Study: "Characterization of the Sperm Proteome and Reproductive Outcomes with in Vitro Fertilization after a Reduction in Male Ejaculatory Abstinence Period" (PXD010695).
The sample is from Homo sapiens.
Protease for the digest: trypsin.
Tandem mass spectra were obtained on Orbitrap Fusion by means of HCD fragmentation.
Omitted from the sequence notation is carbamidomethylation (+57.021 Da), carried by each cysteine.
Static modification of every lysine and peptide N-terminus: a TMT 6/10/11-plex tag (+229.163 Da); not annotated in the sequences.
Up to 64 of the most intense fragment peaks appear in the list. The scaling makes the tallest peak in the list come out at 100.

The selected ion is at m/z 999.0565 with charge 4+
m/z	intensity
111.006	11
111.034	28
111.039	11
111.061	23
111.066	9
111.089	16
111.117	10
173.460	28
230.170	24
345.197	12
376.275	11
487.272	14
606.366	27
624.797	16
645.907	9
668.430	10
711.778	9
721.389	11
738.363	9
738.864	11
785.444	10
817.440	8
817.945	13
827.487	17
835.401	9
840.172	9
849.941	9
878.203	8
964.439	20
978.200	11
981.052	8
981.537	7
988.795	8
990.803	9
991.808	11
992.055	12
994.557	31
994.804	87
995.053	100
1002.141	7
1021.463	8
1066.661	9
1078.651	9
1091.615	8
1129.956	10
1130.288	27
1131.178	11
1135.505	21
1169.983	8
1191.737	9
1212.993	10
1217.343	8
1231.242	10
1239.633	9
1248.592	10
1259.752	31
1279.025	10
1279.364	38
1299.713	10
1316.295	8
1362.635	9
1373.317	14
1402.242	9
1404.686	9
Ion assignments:
ion	m/z
y1 +K	376.275
y3 +TE	606.366
y4 +D	721.389
y5 +K	1078.651
y6 +I	1191.737
y7++ +V	645.907
y11++	1002.141
y11+++	668.430
y12++ +E	1066.661
y13++ +E	1131.178
y15++ +SL	1231.242
y16++ +G	1259.752
y16+++	840.172
y17++ +L	1316.295
y18++ +N	1373.317
b1 +D	345.197
b3 +AA	487.272
b7	835.401
b8 +E	964.439
b9 +G	1021.463
b10 +N	1135.505
b11 +L	1248.592
b12 +N	1362.635
b25+++	1091.615
b26+++ +D	1129.956
precursor-H2O++++	994.557
precursor-NH3++++	994.804
tag ion	230.170
precursor-NH3++++ iso1	995.053
b26+++ iso1	1130.288
Suggested sequence: DAASSSSEGNLNLGSLEEKEIIVIKDTEK
ID confidence: almost certain
Elemental formula: C161[13C]16H298N38[15N]4O60; Monoisotopic mass: 3992.1977 Da; Precursor error: -0.2 ppm; Share of listed intensity explained: 58%; Bonds covered: 19 of 28; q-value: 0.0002; Taxon: Homo sapiens; Precursor neutral mass: 3992.197 Da; Order not fixed by the main ion series: S15-L16, K19-I22, T27-E28